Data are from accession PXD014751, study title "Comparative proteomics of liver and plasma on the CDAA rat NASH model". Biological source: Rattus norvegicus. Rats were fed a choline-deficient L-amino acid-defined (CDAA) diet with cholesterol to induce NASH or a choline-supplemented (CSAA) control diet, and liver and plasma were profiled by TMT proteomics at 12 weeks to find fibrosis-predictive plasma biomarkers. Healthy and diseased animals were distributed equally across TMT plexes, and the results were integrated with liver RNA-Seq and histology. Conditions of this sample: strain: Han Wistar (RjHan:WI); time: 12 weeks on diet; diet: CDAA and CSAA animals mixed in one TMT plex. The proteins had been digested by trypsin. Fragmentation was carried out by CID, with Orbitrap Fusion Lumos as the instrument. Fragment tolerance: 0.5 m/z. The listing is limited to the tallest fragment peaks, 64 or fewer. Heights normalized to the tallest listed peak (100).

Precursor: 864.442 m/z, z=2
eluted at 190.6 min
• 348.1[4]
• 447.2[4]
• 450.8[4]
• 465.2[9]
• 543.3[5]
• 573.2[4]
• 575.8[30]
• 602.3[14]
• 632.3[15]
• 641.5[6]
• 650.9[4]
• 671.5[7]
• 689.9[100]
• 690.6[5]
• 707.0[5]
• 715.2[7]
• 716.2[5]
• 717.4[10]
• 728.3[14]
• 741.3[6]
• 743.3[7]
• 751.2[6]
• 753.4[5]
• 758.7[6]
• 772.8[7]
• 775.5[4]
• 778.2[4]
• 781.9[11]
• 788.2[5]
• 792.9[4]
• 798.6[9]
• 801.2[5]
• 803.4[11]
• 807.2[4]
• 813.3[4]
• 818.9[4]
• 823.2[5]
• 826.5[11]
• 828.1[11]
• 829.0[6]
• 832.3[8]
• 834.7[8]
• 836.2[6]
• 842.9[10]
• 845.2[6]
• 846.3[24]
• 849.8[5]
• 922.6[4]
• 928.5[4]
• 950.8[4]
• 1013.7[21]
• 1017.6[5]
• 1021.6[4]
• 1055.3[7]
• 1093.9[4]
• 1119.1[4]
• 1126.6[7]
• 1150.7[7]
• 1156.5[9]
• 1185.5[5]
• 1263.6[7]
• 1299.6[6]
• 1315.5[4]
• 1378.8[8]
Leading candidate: [TMT6plex]-LSGDSNPLHIDPSF
How sure: confident
Modified residues: a TMT 6/10/11-plex tag on the N-terminus; Molecular formula: C74[13C]4H119N18[15N]O25; Matched intensity: 47%; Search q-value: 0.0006; Source protein: Peroxisomal multifunctional enzyme type 2 (Hsd17b4, P97852); Termini: one end was not made by the enzyme
Peak annotations:
- y4-H2O, 447.2
- y4, 465.2
- b9 2+, 575.8
- b4, 602.3
- b10 2+, 632.3
- b5-H2O, 671.5
- b11 2+, 689.9
- y6, 715.2
- a6, 775.5
- b13 2+, 781.9
- b6, 803.4
- b8, 1013.7
- y9-H2O, 1021.6
- y10, 1126.6
- b9, 1150.7
- b10, 1263.6
- b11, 1378.8